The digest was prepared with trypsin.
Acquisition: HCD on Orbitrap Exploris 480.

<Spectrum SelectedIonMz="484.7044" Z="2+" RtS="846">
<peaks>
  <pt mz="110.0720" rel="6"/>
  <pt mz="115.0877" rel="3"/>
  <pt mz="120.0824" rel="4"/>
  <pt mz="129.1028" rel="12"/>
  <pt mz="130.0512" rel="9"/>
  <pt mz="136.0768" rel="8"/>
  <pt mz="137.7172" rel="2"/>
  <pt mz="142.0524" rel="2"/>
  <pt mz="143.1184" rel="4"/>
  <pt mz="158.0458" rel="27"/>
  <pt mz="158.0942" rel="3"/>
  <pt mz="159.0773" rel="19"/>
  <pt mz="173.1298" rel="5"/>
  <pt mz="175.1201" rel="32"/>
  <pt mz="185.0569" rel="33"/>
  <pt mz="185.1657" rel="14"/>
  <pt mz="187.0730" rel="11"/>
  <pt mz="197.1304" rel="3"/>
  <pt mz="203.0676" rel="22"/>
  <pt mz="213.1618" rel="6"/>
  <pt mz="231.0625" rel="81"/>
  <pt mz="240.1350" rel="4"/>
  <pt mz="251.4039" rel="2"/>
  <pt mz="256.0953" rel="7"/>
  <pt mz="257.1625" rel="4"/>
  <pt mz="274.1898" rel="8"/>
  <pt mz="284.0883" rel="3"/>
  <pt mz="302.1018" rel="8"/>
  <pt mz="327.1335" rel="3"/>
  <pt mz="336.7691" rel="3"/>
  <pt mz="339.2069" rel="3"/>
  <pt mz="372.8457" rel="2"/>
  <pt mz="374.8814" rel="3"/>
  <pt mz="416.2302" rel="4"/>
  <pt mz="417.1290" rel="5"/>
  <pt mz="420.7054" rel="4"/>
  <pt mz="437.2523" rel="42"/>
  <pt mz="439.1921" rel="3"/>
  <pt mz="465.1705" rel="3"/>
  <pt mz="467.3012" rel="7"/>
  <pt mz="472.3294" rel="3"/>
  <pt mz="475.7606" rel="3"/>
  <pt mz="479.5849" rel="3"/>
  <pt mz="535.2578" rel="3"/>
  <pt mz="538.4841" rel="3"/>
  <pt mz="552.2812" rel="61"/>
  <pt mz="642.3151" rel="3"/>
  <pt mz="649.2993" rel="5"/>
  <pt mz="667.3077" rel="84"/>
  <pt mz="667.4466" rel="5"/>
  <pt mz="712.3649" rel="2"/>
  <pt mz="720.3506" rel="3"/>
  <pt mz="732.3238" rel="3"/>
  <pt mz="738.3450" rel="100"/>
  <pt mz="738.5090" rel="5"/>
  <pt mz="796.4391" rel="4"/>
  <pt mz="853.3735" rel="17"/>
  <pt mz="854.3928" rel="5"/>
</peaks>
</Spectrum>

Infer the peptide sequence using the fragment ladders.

The neutral mass of the precursor (m/z 484.7044, 2+) is 967.394 Da.

y series read C-terminus first; origin at water plus a proton (19.018):
y1 175.1201: +156.1023 = R
y2 274.1898: +99.0697 = V
y3 437.2523: +163.0625 = Y
y4 552.2812: +115.0289 = D
y5 667.3077: +115.0265 = D
y6 738.3450: +71.0373 = A
y7 853.3735: +115.0285 = D
From the last y ion up to MH+: 115.03 = possibly D

b ladder (N-terminus first), start = proton (1.007):
b2 231.0625: +230.0552 = possibly D + D
b3 302.1018: +71.0393 = A
b4 417.1290: +115.0272 = D

That gives {115.03}DADDYVR; these steps do not settle the rest.

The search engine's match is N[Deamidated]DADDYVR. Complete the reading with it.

Gap 115.03 -> N[Deamidated] (115.027)
The peptide's calculated mass is 967.388 Da.

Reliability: 0.99
Peak labels: 738.3450 = y6, 667.3077 = y5, 231.0625 = b2, 552.2812 = y4, 437.2523 = y3, 175.1201 = y1, 203.0676 = a2, 159.0773 = internal DA-CO, 853.3735 = y7, 187.0730 = internal DA, 274.1898 = y2, 302.1018 = b3, 136.0768 = imm. Y, 649.2993 = y5-H2O, 417.1290 = b4, 257.1625 = y2-NH3, 535.2578 = y4-NH3, 284.0883 = b3-H2O, 158.0942 = y1-NH3